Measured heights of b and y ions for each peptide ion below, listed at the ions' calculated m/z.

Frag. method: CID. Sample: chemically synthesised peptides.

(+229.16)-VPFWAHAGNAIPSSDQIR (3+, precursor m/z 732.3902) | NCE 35
<pre>
    329.239 6 [b1]
    416.262 5 [y3]
    484.271 25 [b6²⁺]
    519.790 14 [b7²⁺]
    548.300 7 [b8²⁺]
    573.360 3 [b3]
    605.322 18 [b9²⁺]
    618.321 2 [y5]
    640.841 65 [b10²⁺]
    683.347 18 [y13²⁺]
    697.383 37 [b11²⁺]
    705.353 2 [y6]
    759.439 5 [b4]
    802.405 100 [y7]
    830.476 28 [b5]
    832.941 2 [b14²⁺]
    890.454 3 [b15²⁺]
    915.489 16 [y8]
    933.966 9 [y17²⁺]
    954.484 2 [b16²⁺]
    967.535 5 [b6]
    986.527 8 [y9]
    1011.026 3 [b17²⁺]
    1100.569 4 [y10]
    1157.591 18 [y11]
    1228.628 10 [y12]
    1393.758 1 [b11]
</pre>

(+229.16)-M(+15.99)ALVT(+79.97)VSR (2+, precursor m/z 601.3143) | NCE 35
<pre>
    175.119 6 [y1]
    262.151 9 [y2]
    321.155 3 [y5²⁺]
    361.219 34 [y3]
    377.206 11 [b1]
    377.697 1 [y6²⁺]
    413.215 6 [y7²⁺]
    448.243 5 [b2]
    542.233 6 [y4]
    561.327 100 [b3]
    641.302 23 [y5]
    660.395 8 [b4]
    754.386 5 [y6]
    825.423 14 [y7]
    841.409 3 [b5]
    1027.510 6 [b7]
</pre>

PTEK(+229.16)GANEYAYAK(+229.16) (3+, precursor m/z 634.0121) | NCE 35
<pre>
    305.692 1 [y3²⁺]
    328.150 2 [b3]
    343.208 4 [b4²⁺]
    376.276 31 [y1]
    407.237 7 [b6²⁺]
    422.742 1 [y5²⁺]
    447.313 58 [y2]
    464.258 9 [b7²⁺]
    487.263 5 [y6²⁺]
    528.780 27 [b8²⁺]
    544.285 3 [y7²⁺]
    579.803 5 [y8²⁺]
    608.314 7 [y9²⁺]
    610.376 100 [y3]
    645.830 20 [b10²⁺]
    681.413 53 [y4]
    685.408 13 [b4]
    727.362 23 [b11²⁺]
    742.430 3 [b5]
    762.880 13 [b12²⁺]
    786.943 4 [y10²⁺]
    813.467 7 [b6]
    844.477 21 [y5]
    851.464 5 [y11²⁺]
    901.988 1 [y12²⁺]
    927.510 4 [b7]
    973.519 5 [y6]
    1056.552 3 [b8]
    1087.562 4 [y7]
</pre>

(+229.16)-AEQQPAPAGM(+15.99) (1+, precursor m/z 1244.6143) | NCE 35
<pre>
    391.165 5 [y4]
    430.250 8 [b2]
    558.308 15 [b3]
    559.254 13 [y6]
    686.367 97 [b4]
    687.313 5 [y7]
    783.420 11 [b5]
    815.372 4 [y8]
    854.457 100 [b6]
    951.510 3 [b7]
    1022.547 39 [b8]
    1079.568 50 [b9]
</pre>